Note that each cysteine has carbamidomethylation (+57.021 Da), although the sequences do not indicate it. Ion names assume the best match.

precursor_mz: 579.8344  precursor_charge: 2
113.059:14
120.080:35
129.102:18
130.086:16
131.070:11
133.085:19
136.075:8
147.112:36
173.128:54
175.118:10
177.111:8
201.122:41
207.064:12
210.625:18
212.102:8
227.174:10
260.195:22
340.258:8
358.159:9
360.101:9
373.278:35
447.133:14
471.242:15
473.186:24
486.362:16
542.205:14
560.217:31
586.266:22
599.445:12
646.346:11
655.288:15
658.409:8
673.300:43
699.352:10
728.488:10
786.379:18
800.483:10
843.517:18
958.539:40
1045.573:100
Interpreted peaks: 147.112 y1, 260.195 y2, 373.278 y3, 486.362 y4, 599.445 y5, 728.488 y6, 843.517 y7, 958.539 y8, 1045.573 y9, 201.122 b2, 560.217 b5, 673.300 b6, 786.379 b7, 129.102 y1-18, 130.086 y1-17, 542.205 b5-18, 655.288 b6-18, 173.128 a2, 227.174 int(LI), 340.258 int(LII), 358.159 int(DEL), 360.101 int(DDE), 447.133 int(SDDE), 471.242 int(DELI), 473.186 int(DDEL)
Peptide candidates: {"ISDDELIIIK": "99%"}
Mods: none; Monoisotopic mass: 1157.6544 Da; Share of listed intensity explained: 75%; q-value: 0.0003; Protein match: T-complex protein 1 subunit alpha (LOC116288248, A0A6P8H3E5); Location: 362-371; Neutral mass: 1157.654 Da; Order not shown by the fragments: none

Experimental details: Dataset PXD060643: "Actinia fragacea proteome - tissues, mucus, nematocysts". Sample species: Actinia fragacea. Peptides were produced with trypsin as the protease. MS instrument: Q Exactive HF.